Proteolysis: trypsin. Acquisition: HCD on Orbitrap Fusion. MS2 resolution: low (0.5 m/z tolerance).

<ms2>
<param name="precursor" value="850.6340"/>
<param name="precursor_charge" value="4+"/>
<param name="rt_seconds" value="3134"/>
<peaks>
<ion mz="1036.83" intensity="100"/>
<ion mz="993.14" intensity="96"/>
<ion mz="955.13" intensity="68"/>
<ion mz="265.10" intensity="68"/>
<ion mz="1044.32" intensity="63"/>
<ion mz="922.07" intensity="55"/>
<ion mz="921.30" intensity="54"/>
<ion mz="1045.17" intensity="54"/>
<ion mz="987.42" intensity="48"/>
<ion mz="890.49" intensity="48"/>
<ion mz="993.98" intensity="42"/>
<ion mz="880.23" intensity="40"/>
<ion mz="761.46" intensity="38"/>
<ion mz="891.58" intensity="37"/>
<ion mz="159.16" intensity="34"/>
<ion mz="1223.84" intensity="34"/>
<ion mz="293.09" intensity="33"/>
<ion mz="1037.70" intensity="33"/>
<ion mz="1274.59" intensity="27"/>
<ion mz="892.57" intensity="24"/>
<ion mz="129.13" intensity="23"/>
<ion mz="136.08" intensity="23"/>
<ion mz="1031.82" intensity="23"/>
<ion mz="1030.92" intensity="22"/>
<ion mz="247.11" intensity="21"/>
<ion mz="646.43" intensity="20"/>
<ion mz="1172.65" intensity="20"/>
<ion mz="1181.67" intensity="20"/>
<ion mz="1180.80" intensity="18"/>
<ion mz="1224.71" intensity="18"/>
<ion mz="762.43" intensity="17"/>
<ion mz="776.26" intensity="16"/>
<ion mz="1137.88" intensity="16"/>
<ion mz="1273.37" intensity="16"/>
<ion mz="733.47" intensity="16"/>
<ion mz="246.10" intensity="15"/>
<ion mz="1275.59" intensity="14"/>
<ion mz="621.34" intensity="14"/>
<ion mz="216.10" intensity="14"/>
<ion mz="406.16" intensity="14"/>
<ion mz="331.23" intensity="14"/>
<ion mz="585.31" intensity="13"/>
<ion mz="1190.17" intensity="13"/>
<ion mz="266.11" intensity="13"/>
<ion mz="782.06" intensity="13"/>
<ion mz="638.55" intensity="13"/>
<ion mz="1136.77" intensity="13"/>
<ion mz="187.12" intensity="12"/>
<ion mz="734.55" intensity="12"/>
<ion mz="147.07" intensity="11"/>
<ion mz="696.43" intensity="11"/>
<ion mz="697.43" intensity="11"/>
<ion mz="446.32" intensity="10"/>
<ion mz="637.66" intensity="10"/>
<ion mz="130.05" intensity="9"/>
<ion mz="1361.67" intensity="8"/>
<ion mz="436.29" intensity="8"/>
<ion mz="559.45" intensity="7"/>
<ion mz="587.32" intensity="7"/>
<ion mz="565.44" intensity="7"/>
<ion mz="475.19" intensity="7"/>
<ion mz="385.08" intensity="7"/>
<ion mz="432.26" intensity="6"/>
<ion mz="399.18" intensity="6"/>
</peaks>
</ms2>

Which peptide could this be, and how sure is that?
EYMNTSEVSSGKPVSSHCDSPSSIEDSLDLAK (confidence 0.99)

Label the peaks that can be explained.
147.07 -> y1; 331.23 -> y3; 446.32 -> y4; 559.45 -> y5; 646.43 -> y6; 761.46 -> y7; 890.49 -> y8; 1274.59 -> y12; 1361.67 -> y13; 1044.32 -> y20^2; 696.43 -> y20^3; 1136.77 -> y22^2; 1223.84 -> y24^2; 1273.37 -> y25^2; 921.30 -> y27^3; 955.13 -> y28^3; 993.14 -> y29^3; 1036.83 -> y30^3; 293.09 -> b2; 129.13 -> y1-H2O; 406.16 -> b3-H2O; 621.34 -> b5-H2O; 1190.17 -> b23-H2O^2; 265.10 -> a2; 136.08 -> immonium Y; 762.43 -> y7 isotope; 1275.59 -> y12 isotope